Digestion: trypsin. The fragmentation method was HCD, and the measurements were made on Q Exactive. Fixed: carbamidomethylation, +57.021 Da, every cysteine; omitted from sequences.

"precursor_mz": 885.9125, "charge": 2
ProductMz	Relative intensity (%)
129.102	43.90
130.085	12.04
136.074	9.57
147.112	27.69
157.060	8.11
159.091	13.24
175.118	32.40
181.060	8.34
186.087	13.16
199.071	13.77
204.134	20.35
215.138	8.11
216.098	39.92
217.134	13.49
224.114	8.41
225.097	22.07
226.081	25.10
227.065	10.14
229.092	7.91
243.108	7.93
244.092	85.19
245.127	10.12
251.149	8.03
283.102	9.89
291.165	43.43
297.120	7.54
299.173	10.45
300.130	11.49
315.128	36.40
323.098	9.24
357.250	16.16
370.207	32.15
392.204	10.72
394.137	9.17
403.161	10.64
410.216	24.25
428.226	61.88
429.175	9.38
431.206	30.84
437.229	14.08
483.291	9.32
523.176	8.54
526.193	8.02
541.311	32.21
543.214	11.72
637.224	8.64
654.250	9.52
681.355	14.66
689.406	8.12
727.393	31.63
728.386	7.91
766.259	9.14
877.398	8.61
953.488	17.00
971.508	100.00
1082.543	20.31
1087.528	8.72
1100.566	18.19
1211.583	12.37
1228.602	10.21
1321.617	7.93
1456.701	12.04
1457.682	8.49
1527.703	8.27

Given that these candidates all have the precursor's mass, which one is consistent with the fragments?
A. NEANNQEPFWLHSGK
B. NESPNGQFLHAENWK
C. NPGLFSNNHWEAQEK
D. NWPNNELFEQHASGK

A, that is, NEANNQEPFWLHSGK. Matches among the b and y ions: 14 for A, 2 for B, 1 for C and 3 for D.

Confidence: confident
Peak annotations: 129.102 y1-18 | 130.085 y1-17 | 147.112 y1 | 159.091 W immonium | 186.087 internal-AN | 204.134 y2 | 216.098 a2 | 217.134 internal-PF-28 | 225.097 internal-HS | 226.081 b2-18 | 227.065 b2-17 | 229.092 internal-NN | 243.108 internal-NQ | 244.092 b2 | 245.127 internal-PF | 251.149 internal-LH | 291.165 y3 | 297.120 b3-18 | 300.130 internal-ANN | 315.128 b3 | 410.216 y4-18 | 428.226 y4 | 429.175 b4 | 431.206 internal-PFW | 437.229 internal-WLH | 526.193 b5-17 | 541.311 y5 | 543.214 b5 | 654.250 b6-17 | 727.393 y6 | 877.398 precursor-17^2 | 953.488 y8-18 | 971.508 y8 | 1082.543 y9-18 | 1100.566 y9 | 1211.583 y10-17 | 1228.602 y10 | 1456.701 y12